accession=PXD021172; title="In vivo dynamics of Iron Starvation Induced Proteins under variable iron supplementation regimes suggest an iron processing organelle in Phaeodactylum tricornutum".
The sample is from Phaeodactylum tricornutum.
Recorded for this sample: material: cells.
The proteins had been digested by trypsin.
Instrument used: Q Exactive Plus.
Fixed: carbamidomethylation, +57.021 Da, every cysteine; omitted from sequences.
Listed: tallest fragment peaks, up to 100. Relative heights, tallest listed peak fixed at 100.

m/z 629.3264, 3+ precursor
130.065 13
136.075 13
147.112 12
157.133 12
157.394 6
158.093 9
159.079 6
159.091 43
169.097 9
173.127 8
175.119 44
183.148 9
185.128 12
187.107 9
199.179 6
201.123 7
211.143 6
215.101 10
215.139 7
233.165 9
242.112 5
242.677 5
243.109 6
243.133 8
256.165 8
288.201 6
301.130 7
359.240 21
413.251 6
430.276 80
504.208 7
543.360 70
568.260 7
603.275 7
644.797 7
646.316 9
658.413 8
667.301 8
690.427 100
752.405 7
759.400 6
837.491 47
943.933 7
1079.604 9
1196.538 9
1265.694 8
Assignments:
157.133 internal IA-CO
158.093 y1-NH3
159.091 immonium W
175.119 y1
185.128 internal IA
187.107 a2
215.101 b2
243.109 internal NQ
256.165 internal IAA
288.201 y2
301.130 internal WN
359.240 y3
413.251 y4-NH3
430.276 y4
543.360 y5
603.275 b6-H2O
690.427 y6
837.491 y7
1079.604 y9
1196.538 b10
1265.694 y10
Ranked matches:
  VDGTTFWNQFFIAALR (0.99)
Mods: none
Error: +2.7 ppm
Bonds covered: 10 of 15
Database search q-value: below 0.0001
Neutral mass: 1884.957 Da
Order taken from the database: V1-D2, G3-F6, N8-Q9